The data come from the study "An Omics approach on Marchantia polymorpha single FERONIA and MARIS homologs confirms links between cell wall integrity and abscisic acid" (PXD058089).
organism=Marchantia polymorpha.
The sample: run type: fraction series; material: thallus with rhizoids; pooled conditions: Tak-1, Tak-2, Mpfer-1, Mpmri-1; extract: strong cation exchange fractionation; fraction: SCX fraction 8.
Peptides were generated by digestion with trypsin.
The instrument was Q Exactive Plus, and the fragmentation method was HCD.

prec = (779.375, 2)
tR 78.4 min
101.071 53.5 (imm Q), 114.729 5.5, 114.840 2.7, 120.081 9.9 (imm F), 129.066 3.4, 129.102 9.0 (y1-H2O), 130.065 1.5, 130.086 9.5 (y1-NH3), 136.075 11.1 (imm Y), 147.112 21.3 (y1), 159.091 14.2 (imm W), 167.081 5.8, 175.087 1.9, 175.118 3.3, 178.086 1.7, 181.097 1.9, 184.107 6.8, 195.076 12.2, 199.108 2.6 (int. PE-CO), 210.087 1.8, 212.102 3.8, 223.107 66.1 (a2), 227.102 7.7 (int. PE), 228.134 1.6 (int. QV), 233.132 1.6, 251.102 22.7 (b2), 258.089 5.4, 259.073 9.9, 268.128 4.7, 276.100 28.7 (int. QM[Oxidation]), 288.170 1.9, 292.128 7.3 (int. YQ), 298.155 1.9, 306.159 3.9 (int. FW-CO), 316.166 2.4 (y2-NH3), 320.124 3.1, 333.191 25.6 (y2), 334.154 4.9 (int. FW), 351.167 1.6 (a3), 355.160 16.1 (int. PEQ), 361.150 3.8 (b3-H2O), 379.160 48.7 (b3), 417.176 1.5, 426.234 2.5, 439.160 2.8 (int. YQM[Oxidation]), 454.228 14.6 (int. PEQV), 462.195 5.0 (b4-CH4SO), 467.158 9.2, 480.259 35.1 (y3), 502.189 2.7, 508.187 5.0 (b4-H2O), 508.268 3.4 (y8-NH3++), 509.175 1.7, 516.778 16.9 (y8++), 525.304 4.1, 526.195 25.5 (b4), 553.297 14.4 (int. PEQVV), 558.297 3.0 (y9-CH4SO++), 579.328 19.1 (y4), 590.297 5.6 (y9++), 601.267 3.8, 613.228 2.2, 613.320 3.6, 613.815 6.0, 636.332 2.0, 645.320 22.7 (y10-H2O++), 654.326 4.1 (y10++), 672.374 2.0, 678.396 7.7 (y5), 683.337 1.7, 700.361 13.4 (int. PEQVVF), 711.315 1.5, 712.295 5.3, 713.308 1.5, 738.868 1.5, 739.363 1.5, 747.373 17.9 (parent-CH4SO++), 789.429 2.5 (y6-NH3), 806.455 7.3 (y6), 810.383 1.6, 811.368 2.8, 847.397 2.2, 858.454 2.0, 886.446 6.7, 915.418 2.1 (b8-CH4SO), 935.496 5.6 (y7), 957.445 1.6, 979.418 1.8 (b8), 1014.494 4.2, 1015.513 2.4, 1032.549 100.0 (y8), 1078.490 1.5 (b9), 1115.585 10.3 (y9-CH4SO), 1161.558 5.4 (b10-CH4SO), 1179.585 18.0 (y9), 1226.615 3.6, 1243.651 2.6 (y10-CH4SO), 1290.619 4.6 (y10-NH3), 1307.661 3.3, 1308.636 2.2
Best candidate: SYQM[Oxidation]PEQVVFWK
Chance of being right: 0.99
Calculated monoisotopic mass: 1556.7334 Da | Share of listed intensity explained: 82% | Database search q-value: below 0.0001 | From protein: Clathrin heavy chain (AXG93_2402s1260, A0A176VTJ1) | Observed mass: 1556.735 Da | Order not shown by the fragments: S1-Y2